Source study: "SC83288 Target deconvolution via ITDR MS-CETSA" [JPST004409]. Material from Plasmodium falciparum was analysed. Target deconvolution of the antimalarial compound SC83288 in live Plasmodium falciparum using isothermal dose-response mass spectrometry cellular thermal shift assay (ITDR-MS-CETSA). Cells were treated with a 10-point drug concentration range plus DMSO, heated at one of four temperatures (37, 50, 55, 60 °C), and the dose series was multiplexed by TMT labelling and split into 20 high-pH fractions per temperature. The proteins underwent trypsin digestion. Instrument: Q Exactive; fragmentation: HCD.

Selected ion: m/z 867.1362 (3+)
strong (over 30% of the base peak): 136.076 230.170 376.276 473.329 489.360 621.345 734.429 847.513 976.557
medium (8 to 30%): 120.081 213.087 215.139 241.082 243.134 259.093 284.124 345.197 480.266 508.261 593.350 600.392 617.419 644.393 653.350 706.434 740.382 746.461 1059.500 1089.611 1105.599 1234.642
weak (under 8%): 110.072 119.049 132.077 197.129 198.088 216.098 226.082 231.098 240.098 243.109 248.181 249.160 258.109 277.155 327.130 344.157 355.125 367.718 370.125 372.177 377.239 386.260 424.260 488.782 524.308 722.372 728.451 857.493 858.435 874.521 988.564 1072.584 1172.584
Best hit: (tmt)-DYLLLEEEYITNQEQIK(tmt) 0.99
Formula: C112[13C]8H189N23[15N]2O38 | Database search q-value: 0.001 | Source protein: 26S proteasome regulatory subunit 4 homolog (PF3D7_1008400, Q8IJW0) | Location: 79-95 | Neutral mass: 2598.387 Da
Fragment matches: 136.076 imm. Y; 197.129 int. IT-H2O; 198.088 int. TN-H2O; 215.139 int. IT; 216.098 int. TN; 230.170 cleaved tag; 231.098 int. EE-CO; 240.098 int. QE-H2O; 241.082 int. EE-H2O; 243.109 int. NQ; 243.134 int. LE; 249.160 int. YL-CO; 258.109 int. QE; 259.093 int. EE; 277.155 int. YL; 344.157 int. TNQ; 345.197 b1; 372.177 int. LEE; 376.276 y1; 480.266 a2; 489.360 y2; 508.261 b2; 593.350 a3; 600.392 y3-NH3; 617.419 y3; 621.345 b3; 706.434 a4; 728.451 y4-H2O; 734.429 b4; 746.461 y4; 847.513 b5; 857.493 y5-NH3; 874.521 y5; 976.557 b6; 988.564 y6; 1072.584 y7-NH3; 1089.611 y7; 1105.599 b7; 1234.642 b8